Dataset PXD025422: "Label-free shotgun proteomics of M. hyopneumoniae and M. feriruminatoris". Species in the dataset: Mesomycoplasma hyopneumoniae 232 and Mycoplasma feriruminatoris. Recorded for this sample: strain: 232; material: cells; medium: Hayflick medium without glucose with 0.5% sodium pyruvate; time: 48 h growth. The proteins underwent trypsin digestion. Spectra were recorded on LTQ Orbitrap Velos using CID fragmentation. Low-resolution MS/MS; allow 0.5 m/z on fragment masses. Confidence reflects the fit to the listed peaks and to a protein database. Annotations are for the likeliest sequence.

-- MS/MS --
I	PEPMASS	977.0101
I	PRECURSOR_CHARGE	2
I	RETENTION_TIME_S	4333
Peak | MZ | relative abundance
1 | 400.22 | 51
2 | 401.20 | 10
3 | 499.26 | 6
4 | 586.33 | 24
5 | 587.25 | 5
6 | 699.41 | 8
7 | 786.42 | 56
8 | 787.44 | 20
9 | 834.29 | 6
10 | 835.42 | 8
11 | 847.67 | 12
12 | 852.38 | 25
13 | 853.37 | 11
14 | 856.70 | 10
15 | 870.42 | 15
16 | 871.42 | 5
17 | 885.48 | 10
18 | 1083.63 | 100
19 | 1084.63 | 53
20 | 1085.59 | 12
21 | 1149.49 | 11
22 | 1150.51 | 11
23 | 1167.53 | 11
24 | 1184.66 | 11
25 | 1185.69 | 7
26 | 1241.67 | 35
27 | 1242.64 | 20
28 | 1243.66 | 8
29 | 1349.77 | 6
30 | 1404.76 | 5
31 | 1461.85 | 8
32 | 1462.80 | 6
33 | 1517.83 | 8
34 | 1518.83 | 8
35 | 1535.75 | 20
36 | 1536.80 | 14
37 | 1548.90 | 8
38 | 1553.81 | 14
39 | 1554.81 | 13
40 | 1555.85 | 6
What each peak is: 400.22 (y3 +PQR), 499.26 (y4 +V), 586.33 (y5 +S), 699.41 (y6 +I), 786.42 (y7 +S), 885.48 (y8 +V), 1083.63 (y10 +PT), 1184.66 (y11 +T), 1241.67 (y12 +G), 1404.76 (y13 +Y), 1461.85 (y14 +G), 1548.90 (y15 +S), 856.70 (y16^2 +Y), 870.42 (b8), 1167.53 (b11 +PTV), 1553.81 (b15), 847.67 (y16-18^2), 852.38 (b8-18), 1149.49 (b11-18), 1349.77 (b13-18), 1535.75 (b15-18), 401.20 (y3 M+1), 587.25 (y5 M+1), 787.44 (y7 M+1), 871.42 (b8 M+1), 1084.63 (y10 M+1), 1185.69 (y11 M+1), 1242.64 (y12 M+1), 1462.80 (y14 M+1), 1554.81 (b15 M+1)
Proposed peptides:
#1 LQYSGYGTPTVSISVPQR, secure, 99%
Calculated mass: 1952.0003 Da
Mass error: +2.7 ppm
Share of listed intensity explained: 87%
Bond coverage: 13 of 17
Protein match: Endo-1,4-beta-glucanase (celM, Q601F0)
Position in protein: 300-317
Protein's organism: Mesomycoplasma hyopneumoniae
Observed mass: 1952.006 Da
Order taken from the database: L1-Q2, P9-T10, P16-R18